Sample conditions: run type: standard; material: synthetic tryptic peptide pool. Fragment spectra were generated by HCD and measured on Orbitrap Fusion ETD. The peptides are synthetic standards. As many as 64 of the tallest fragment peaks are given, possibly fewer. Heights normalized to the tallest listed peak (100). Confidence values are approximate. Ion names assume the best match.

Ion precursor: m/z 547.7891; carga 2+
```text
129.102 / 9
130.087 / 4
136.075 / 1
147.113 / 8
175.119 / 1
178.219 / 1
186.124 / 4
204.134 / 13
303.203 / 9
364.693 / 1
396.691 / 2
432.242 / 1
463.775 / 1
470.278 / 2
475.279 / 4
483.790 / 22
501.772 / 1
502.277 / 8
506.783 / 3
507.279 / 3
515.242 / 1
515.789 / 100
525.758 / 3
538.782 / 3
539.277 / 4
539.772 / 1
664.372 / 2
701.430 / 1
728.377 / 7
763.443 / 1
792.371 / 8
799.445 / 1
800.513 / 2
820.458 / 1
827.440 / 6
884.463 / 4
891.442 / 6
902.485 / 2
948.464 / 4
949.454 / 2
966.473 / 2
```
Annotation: 147.113 -> y1 +K, 204.134 -> y2 +G, 303.203 -> y3 +V, 432.242 -> y4 +E, 701.430 -> y6 +RL, 792.371 -> b6, 396.691 -> b6 2+, 891.442 -> b7 +V, 948.464 -> b8 +G, 129.102 -> y1-H2O, 130.087 -> y1-NH3, 186.124 -> y2-H2O, 728.377 -> b6-CH4SO, 827.440 -> b7-CH4SO, 884.463 -> b8-CH4SO, 515.789 -> precursor-CH4SO 2+, 538.782 -> precursor-H2O 2+, 539.277 -> precursor-NH3 2+, 539.772 -> precursor-NH3 2+ 13C, 949.454 -> b8 13C
Best candidate: M(+15.99)M(+15.99)VRLEVGK [0.99]
Bonds covered: 5 of 8
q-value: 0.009